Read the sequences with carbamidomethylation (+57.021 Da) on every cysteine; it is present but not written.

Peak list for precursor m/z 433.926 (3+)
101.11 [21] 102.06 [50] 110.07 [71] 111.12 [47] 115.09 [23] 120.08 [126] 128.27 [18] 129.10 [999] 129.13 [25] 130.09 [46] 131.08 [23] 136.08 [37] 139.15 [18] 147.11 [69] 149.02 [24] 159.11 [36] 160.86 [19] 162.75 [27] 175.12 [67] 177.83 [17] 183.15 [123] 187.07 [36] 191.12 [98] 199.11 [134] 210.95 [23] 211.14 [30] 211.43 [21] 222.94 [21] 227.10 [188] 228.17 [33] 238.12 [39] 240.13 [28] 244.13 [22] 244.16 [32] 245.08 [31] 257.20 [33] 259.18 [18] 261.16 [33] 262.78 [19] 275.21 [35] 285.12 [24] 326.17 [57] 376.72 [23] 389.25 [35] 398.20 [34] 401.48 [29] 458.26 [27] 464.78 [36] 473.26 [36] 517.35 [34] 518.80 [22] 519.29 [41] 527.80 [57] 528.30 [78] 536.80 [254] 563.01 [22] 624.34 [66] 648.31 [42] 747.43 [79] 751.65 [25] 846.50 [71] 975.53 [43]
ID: KVPEVTEKKNK
ID confidence: 0.99
Modifications: none; Calculated mass: 1298.7558 Da; Bonds covered: 7 of 10; Source protein: Protein cholesin (CHLSN, Q9BRJ6); Taxon: Homo sapiens; Neutral mass: 1298.756 Da; Order not fixed by the main ion series: K1-V2, P3-E4, T6-E7
Annotated peaks: 101.11 is a1 | 102.06 is E immonium | 129.10 is y1-H2O | 130.09 is y1-NH3 | 131.08 is y2++ | 147.11 is y1 | 211.14 is b2-NH3 | 228.17 is b2 | 244.13 is y2-NH3 | 259.18 is y4++ | 261.16 is y2 | 326.17 is VPE internal | 389.25 is y3 | 458.26 is VTEK internal | 517.35 is y4 | 527.80 is y9-H2O++ | 536.80 is y9++ | 747.43 is y6 | 846.50 is y7

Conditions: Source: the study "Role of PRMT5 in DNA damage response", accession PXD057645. The biological source of the sample is Homo sapiens. Proteins were subjected to digestion with trypsin. Fragment spectra were generated by HCD and measured on Orbitrap Exploris 240.